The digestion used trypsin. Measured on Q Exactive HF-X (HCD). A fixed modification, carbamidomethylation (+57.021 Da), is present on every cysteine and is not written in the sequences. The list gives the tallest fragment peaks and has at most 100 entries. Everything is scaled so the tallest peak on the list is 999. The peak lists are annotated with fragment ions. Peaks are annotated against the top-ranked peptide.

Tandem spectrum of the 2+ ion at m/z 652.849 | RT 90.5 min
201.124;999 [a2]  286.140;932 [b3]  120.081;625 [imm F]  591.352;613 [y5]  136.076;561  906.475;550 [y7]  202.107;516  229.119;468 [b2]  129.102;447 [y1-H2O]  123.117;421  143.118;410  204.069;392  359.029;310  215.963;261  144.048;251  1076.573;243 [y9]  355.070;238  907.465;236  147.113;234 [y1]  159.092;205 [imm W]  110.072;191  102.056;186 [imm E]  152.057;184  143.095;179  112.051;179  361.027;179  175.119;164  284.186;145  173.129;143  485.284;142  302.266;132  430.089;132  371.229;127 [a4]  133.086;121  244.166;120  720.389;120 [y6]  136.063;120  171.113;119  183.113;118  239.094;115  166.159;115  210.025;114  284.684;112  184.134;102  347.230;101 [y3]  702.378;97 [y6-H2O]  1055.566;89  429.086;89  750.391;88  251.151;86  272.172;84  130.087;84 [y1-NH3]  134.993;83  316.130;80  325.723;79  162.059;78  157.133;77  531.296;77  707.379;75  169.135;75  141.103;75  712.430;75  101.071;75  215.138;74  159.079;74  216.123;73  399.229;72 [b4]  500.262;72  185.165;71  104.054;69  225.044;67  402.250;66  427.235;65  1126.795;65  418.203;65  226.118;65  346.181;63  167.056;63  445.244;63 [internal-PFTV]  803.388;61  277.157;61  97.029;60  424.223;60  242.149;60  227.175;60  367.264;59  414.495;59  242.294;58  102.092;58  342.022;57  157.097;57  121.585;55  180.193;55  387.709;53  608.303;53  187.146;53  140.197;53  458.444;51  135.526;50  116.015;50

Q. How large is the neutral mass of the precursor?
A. 1303.683 Da = 2 × (m/z − 1.00728).

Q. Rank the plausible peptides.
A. DLGIWEPFTVK, very high, 99%

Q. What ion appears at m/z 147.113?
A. The ion at m/z 147.113 is y1, corresponding to the last residue (K), charge 1+.

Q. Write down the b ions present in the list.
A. b2, b3 and b4.

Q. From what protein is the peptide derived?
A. T-complex protein 1 subunit gamma (CCT3, D8LU47), residues 490 to 500.

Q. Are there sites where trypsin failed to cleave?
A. No site was missed.